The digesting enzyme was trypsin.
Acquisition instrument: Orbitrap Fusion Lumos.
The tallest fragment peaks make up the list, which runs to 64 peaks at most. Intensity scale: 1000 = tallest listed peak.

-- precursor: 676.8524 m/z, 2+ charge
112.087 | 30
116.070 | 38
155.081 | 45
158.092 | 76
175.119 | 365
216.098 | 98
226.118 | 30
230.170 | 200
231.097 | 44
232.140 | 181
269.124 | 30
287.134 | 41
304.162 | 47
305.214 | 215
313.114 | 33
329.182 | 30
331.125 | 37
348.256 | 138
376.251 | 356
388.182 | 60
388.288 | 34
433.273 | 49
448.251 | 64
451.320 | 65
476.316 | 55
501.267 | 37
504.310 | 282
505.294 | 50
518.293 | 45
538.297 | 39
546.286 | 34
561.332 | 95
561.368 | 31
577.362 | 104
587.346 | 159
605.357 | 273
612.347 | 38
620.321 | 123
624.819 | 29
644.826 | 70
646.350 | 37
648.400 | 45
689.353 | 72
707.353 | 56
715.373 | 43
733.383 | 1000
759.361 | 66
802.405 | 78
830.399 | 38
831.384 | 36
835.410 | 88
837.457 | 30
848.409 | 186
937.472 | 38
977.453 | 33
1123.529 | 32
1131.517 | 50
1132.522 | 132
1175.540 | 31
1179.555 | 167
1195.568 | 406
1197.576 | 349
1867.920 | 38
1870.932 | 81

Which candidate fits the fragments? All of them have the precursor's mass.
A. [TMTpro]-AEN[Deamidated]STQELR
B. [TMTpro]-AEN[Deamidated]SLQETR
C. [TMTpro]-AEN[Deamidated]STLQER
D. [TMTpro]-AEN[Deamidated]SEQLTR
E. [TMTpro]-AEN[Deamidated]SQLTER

[TMTpro]-AEN[Deamidated]SQLTER, choice E. Ion types: b and y; matched: 9 for A, 9 for B, 10 for C, 9 for D and 12 for E.

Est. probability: 99%
Assigned peaks:
y_6	733.383
y_1	175.119
b_1	376.251
cleaved tag	305.214
y_7	848.409
a_1	348.256
b_3	620.321
internal-SQ	216.098
b_5	835.410
y_1-NH3	158.092
y_3-NH3	388.182
b_4	707.353
b_2	505.294
y_2	304.162
y_4	518.293
internal-TE	231.097
y_6-H2O	715.373
y_2-NH3	287.134
y_7-H2O	830.399
internal-N[Deamidated]SQ	331.125
y_4-NH3	501.267
y_5	646.350
y_7-NH3	831.384
internal-N[Deamidated]SQ-H2O	313.114
y_8	977.453
R-NH3 immonium	112.087
internal-SQL	329.182